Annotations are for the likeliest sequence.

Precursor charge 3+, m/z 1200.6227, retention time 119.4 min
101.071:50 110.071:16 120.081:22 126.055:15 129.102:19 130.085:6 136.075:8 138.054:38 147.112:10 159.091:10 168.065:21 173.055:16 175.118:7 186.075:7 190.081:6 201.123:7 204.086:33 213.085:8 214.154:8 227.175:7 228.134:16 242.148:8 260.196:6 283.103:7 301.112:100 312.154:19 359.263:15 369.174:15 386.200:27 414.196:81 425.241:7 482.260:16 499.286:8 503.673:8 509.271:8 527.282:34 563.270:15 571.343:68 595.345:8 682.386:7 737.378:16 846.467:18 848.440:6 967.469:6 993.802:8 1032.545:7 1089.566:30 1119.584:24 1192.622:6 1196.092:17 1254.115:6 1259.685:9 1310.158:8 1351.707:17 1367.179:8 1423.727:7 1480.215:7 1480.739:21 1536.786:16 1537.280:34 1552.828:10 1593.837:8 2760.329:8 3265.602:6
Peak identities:
147.112,y1
260.196,y2
359.263,y3
571.343,y5
846.467,y7
1032.545,y8
1089.566,y9
1196.092,y21^2
1310.158,y23^2
1367.179,y24^2
1423.727,y25^2
1480.739,y26^2
1537.280,y27^2
1593.837,y28^2
173.055,b2
301.112,b3
414.196,b4
527.282,b5
129.102,y1-H2O
130.085,y1-NH3
283.103,b3-H2O
509.271,b5-H2O
737.378,b7-NH3
1192.622,b11-NH3
386.200,a4
499.286,a5
201.123,int. IS
213.085,int. PD
214.154,int. QL-CO
227.175,int. LI
228.134,int. LN
242.148,int. QL
312.154,int. PDV
425.241,int. PDVL
101.071,immonium Q
120.081,immonium F
159.091,immonium W
Proposed sequence: GDQLILNLNN(deam)ISSDRIQLMNSGIGWFQPDVLK (fair, 80%); alternatively GDQLILNLN(deam)NISSDRIQLMNSGIGWFQPDVLK (speculative, 10%)
From protein: BPI fold-containing family B member 1 (BPIFB1, Q8TDL5) | Residues: 392-423 | Species: Homo sapiens | Measured neutral mass: 3598.846 Da

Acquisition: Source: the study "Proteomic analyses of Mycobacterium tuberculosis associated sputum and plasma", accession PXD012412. Organisms in this study: Mycobacterium tuberculosis and Homo sapiens. Sample details: extract: FASP tryptic digest. Protein cleavage by trypsin. Acquired on Q Exactive with HCD.